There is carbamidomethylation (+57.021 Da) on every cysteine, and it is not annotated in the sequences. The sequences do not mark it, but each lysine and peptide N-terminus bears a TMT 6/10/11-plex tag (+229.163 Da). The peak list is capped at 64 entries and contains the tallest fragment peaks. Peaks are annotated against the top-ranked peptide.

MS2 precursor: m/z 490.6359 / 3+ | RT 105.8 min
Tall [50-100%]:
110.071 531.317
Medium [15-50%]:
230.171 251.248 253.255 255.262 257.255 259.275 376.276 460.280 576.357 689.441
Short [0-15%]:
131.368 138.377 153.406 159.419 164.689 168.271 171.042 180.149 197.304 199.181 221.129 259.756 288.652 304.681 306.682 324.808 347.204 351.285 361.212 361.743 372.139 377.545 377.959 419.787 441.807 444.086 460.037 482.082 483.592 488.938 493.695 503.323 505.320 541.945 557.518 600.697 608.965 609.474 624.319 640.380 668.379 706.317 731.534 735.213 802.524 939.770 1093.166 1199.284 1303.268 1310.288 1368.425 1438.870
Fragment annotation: imm H (110.071), intact tag (230.171), b1 (361.212), y1 (376.276), b2 (460.280), a3 (503.323), y2 (505.320), b3 (531.317), y3 (576.357), a4 (640.380), b4 (668.379), y4 (689.441), y5 (802.524)
Candidate peptides:
  MVAHLLAEK (firm, 99%)
PTMs: only the fixed ones | Mass error: +1.2 ppm | Explained intensity: 50% | Cleavages seen: 8 of 8 | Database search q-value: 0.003 | Cleavage: one end was not made by the enzyme

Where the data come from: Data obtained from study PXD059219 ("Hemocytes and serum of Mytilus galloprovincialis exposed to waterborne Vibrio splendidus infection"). Source organism: Mytilus galloprovincialis. Proteins were cut into peptides with trypsin. Instrument for these spectra: LTQ Orbitrap Elite.